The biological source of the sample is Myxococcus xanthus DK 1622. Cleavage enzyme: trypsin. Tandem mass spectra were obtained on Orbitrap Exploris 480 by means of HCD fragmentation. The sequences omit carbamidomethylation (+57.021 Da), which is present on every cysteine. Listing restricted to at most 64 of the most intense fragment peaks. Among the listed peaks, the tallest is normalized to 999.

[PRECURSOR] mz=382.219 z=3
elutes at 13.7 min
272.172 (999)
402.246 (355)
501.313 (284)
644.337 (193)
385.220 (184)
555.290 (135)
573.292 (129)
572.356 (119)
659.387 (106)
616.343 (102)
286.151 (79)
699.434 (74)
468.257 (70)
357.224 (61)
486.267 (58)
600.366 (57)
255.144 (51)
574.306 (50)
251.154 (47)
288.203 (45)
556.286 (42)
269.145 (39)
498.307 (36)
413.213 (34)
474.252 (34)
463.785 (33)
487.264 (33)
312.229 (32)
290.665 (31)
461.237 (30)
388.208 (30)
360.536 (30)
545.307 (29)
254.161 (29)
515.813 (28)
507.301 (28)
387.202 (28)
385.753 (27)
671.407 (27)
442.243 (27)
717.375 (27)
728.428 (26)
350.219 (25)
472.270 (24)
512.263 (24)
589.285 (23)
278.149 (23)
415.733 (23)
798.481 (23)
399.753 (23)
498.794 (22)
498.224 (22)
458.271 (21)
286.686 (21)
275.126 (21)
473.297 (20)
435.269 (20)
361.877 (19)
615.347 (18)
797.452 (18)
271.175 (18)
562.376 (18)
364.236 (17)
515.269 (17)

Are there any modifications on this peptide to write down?
No.

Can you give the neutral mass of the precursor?
1143.635 Da. Working: subtract the proton mass 1.00728 from the m/z, then multiply by 3.

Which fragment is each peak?
288.203 → y2+
402.246 → y3+
501.313 → y4+
572.356 → y5+
659.387 → y6+
286.151 → b2+
385.220 → b3+
486.267 → b4+
644.337 → b6+
271.175 → y2-NH3+
468.257 → b4-H2O+
555.290 → b5-H2O+
278.149 → b5-H2O++
357.224 → a3+
458.271 → a4+
616.343 → a6+

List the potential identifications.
{"REVTSAVNLR": 0.99}
Probably co-isolated: VVLLHHVAGSQDPR (4+, m/z 382.72): y2+ 272.172, b3+ 312.229, y3+ 387.202, b5+ 562.376, b6+ 699.434